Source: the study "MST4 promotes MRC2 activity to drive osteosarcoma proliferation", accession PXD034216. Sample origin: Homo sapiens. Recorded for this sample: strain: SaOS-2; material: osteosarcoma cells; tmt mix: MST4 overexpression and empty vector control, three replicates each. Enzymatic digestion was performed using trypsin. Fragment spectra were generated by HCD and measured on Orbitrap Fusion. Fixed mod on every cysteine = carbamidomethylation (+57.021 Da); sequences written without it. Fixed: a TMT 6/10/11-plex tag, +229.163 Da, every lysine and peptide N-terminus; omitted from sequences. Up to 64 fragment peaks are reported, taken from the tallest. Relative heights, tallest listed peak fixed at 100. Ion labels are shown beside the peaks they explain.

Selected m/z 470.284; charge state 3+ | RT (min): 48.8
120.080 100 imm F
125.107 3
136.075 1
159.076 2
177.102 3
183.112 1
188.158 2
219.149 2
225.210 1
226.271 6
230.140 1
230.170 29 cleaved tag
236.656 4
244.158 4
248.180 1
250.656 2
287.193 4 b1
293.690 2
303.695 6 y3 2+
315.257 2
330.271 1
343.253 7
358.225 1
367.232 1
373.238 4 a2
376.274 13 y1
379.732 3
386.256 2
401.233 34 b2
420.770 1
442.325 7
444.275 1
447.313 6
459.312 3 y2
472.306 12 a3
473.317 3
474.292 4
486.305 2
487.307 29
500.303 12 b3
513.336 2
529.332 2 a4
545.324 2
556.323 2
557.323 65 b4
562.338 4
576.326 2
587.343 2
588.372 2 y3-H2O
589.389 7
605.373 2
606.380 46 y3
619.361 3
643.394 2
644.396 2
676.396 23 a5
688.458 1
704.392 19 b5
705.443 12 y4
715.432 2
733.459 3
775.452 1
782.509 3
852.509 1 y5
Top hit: GNVGFVFT[-18.0106]K (90%)
Mods: dehydration on T8
Chemical formula: C62[13C]8H107N13[15N]2O15
Theoretical neutral mass: 1407.8280 Da
Matched intensity: 73%
Measured neutral mass: 1407.830 Da
Order not fixed by the main ion series: none